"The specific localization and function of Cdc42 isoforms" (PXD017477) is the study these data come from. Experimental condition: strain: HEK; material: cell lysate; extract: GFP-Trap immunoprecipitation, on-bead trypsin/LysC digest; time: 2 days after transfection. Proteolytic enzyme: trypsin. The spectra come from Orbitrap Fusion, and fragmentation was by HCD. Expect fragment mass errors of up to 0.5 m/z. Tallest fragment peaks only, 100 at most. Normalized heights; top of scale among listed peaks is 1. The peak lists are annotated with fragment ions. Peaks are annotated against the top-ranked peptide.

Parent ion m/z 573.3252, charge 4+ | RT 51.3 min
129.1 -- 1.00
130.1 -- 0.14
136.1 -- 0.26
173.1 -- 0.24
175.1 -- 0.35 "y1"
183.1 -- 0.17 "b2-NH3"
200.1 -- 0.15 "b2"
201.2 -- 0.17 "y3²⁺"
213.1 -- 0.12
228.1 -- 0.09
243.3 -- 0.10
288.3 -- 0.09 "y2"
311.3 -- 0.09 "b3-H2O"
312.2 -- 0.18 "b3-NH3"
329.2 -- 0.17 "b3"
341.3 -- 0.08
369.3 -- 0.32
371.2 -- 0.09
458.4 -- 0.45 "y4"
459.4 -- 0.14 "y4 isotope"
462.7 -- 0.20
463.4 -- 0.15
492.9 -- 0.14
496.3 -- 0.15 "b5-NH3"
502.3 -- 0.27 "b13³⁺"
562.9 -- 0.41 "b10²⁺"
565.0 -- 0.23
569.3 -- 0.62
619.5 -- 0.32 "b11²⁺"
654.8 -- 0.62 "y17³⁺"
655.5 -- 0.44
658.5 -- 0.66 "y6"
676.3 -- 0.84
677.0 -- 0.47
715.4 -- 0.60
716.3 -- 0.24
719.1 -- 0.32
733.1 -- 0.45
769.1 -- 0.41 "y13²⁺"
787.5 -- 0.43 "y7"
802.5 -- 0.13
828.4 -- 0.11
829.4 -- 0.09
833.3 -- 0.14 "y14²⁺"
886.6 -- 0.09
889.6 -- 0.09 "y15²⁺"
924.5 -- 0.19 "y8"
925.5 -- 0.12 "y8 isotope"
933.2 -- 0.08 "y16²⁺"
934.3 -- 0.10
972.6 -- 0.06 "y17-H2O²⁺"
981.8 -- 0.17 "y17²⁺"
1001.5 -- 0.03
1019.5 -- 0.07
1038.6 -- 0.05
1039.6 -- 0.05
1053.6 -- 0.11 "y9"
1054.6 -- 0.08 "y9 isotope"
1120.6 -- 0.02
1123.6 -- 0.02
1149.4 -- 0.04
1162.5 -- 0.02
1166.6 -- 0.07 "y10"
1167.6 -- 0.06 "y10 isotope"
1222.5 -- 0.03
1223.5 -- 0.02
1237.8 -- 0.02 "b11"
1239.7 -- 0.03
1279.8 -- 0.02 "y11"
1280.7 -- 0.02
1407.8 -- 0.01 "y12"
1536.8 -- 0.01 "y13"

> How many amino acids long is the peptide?
The peptide has 20 residues.

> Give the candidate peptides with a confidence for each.
KAEPSLKEQILEHESLGLLR (confident, 99%)

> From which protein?
Serine/threonine-protein kinase ATR (ATR, Q13535), residues 1697 to 1716.

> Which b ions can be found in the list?
b2, b3, b10, b11 and b13.